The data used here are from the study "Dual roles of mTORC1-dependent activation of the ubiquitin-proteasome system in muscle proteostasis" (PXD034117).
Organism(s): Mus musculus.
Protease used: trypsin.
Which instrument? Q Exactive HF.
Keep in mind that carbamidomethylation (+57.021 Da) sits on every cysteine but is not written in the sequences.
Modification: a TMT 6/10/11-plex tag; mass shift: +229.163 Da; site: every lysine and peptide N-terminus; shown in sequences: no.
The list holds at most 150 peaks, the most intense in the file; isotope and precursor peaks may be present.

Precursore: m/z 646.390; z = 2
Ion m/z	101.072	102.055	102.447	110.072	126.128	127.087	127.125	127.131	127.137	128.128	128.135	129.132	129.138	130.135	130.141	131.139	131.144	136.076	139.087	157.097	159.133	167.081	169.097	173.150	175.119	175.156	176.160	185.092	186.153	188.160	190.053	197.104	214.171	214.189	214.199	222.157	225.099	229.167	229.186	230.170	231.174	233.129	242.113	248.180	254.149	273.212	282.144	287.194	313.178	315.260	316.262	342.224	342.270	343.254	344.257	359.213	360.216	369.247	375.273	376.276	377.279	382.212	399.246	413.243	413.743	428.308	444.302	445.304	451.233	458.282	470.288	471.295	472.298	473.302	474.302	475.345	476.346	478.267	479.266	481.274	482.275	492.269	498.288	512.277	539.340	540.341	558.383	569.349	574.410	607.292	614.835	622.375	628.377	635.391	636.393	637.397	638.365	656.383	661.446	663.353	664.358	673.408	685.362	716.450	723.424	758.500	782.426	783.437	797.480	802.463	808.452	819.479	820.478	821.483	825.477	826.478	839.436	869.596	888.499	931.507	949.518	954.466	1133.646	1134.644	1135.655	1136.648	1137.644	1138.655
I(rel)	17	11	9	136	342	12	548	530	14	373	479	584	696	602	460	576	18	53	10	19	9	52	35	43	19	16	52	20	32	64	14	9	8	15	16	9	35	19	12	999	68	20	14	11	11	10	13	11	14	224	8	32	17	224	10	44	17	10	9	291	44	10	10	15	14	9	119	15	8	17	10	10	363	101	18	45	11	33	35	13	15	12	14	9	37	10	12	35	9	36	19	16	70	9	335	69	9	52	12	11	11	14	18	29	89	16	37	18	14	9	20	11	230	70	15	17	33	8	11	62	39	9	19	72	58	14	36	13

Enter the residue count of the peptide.
Peptide length = 7 residues.

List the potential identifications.
1) IEPSPYK	0.99

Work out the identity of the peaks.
{"376.28": "y1+", "539.34": "y2+", "636.39": "y3+", "723.42": "y4+", "820.48": "y5+", "949.52": "y6+", "343.25": "b1+", "472.30": "b2+", "569.35": "b3+", "656.38": "b4+", "802.46": "y5-H2O+", "931.51": "y6-H2O+", "315.26": "a1+", "444.30": "a2+", "157.10": "int(PS-CO)", "167.08": "int(PS-H2O)", "185.09": "int(PS)", "282.14": "int(PSP)", "102.06": "immonium E", "136.08": "immonium Y", "230.17": "intact tag", "126.13": "reporter ion", "127.13": "reporter ion", "127.13": "reporter ion", "127.14": "reporter ion", "128.13": "reporter ion", "128.14": "reporter ion", "129.13": "reporter ion", "129.14": "reporter ion", "130.14": "reporter ion", "130.14": "reporter ion", "131.14": "reporter ion", "131.14": "reporter ion", "231.17": "intact tag 13C", "316.26": "a1+ 13C", "344.26": "b1+ 13C", "377.28": "y1+ 13C", "445.30": "a2+ 13C", "473.30": "b2+ 13C", "474.30": "b2+ 13C2", "540.34": "y2+ 13C", "637.40": "y3+ 13C", "821.48": "y5+ 13C"}

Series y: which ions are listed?
y1, y2, y3, y4, y5 and y6.

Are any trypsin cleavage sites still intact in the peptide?
None.